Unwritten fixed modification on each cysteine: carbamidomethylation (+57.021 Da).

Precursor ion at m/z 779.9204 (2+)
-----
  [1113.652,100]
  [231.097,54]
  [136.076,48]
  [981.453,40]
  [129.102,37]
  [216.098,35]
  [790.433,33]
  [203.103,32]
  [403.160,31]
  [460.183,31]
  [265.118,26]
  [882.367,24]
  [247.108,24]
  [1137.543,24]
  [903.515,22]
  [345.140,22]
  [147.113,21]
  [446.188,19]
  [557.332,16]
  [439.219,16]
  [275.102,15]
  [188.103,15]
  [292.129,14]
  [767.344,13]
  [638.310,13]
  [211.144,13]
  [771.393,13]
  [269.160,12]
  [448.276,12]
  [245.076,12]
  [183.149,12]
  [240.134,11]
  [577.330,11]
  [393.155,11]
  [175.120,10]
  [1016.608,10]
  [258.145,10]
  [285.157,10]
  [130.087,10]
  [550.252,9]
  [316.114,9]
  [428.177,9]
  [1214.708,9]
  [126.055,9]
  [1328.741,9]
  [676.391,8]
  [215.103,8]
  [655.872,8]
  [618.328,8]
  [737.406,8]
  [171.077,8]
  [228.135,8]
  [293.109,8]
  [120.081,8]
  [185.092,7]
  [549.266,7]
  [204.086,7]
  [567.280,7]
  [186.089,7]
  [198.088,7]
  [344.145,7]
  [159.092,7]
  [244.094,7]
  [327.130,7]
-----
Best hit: TENTPLINVETTVK (confidence 99%)
Mods: none; Matched intensity: 51%; Backbone bonds with an ion: 9 of 13; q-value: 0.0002; Organism: Tenebrio molitor; Order not shown by the fragments: T1-E2, V9-E10, T11-V13
Fragment matches:
147.113 y1 +K
448.276 y4 +TTV
676.391 y6 +VE
790.433 y7 +N
903.515 y8 +I
1016.608 y9 +L
1113.652 y10 +P
557.332 y10^2
1214.708 y11 +T
1328.741 y12 +N
231.097 b2 +TE
345.140 b3 +N
446.188 b4 +T
129.102 y1-H2O
130.087 y1-NH3
655.872 y12-H2O^2
327.130 b3-H2O
428.177 b4-H2O
638.310 b6-H2O
203.103 a2
183.149 int PL-CO
188.103 int NT-CO
198.088 int NT-H2O
211.144 int PL
216.098 int NT
228.135 int IN
244.094 int EN
Probable second peptide in the scan: EYQGVVDEAQYEK [z=2] - y3 439.219, y4 567.280, y8 981.453, y10 1137.543

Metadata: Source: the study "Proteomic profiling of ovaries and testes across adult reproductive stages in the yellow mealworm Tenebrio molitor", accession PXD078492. Taxon: Tenebrio molitor. The sample: material: ovary; time: 1 days post-eclosion. Digested with trypsin. The fragmentation method was HCD, and the measurements were made on Q Exactive HF.